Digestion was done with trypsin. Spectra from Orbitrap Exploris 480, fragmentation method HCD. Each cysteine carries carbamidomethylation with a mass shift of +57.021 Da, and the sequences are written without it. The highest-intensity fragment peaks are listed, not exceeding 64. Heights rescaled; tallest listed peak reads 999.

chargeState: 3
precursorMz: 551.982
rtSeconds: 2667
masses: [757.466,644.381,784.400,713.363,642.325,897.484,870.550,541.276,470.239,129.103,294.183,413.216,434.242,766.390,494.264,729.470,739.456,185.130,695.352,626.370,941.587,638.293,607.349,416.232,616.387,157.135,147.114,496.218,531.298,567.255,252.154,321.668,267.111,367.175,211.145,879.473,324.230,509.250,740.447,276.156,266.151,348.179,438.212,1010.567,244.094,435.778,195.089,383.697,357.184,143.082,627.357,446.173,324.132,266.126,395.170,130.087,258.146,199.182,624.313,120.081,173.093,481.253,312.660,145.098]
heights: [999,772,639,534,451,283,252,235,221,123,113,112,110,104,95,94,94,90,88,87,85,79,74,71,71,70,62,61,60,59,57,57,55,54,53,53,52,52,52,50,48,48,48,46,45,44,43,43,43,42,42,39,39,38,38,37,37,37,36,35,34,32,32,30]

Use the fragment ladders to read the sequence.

Precursor m/z 551.982, charge 3+, neutral mass 1652.924 Da.

In the y series, reading runs from the C-terminus and begins at water plus a proton (19.018):
y1 147.114: +128.096 = K
y2 276.156: +129.042 = E
y3 413.216: +137.060 = H
y4 470.239: +57.023 = G
y5 541.276: +71.037 = A
y6 642.325: +101.049 = T
y7 713.363: +71.038 = A
y8 784.400: +71.037 = A
y9 897.484: +113.084 = L/I
y10 1010.567: +113.083 = L/I
Difference between MH+ and the last y ion: 643.36 = a stretch that the mass alone does not identify

Start at 1.007 (a proton) and follow the b series from the N-terminus:
b 434.242: +433.235 = a stretch that the mass alone does not identify
b 531.298: +97.056 = P
b 644.381: +113.083 = L/I
b 757.466: +113.085 = L/I
b 870.550: +113.084 = L/I
b 941.587: +71.037 = A

These singly charged ions give only part of the sequence: [gap 433.235]PLLLAATAGHEK. I and L are not distinguished.

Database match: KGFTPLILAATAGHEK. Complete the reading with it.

KGFT accounts for the 433.235 gap (calc. 433.233).
The peptide's calculated mass is 1652.925 Da.

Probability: 0.99
Matched peaks: b(7) at 757.466 | b(6) at 644.381 | y(8) at 784.400 | y(7) at 713.363 | y(6) at 642.325 | y(9) at 897.484 | b(8) at 870.550 | y(5) at 541.276 | y(4) at 470.239 | y(1)-H2O at 129.103 | y(3) at 413.216 | b(4) at 434.242 | y(8)-H2O at 766.390 | a(7) at 729.470 | b(7)-H2O at 739.456 | int LA at 185.130 | y(7)-H2O at 695.352 | b(6)-H2O at 626.370 | b(9) at 941.587 | b(4)-H2O at 416.232 | a(6) at 616.387 | int LA-CO at 157.135 | y(1) at 147.114 | b(5) at 531.298 | y(6)++ at 321.668 | int HE at 267.111 | int TAGH at 367.175 | int PL at 211.145 | y(9)-H2O at 879.473 | int PLI at 324.230 | y(2) at 276.156 | b(5)++ at 266.151 | y(7)-H2O++ at 348.179 | y(10) at 1010.567 | b(8)++ at 435.778 | int GH at 195.089 | y(8)-H2O++ at 383.697 | y(7)++ at 357.184 | int AA at 143.082 | b(6)-NH3 at 627.357 | int GHE at 324.132 | int AGH at 266.126 | int AGHE at 395.170 | y(1)-NH3 at 130.087 | y(2)-H2O at 258.146 | y(6)-H2O at 624.313 | immonium F at 120.081 | int AT at 173.093 | y(6)-H2O++ at 312.660 | int AT-CO at 145.098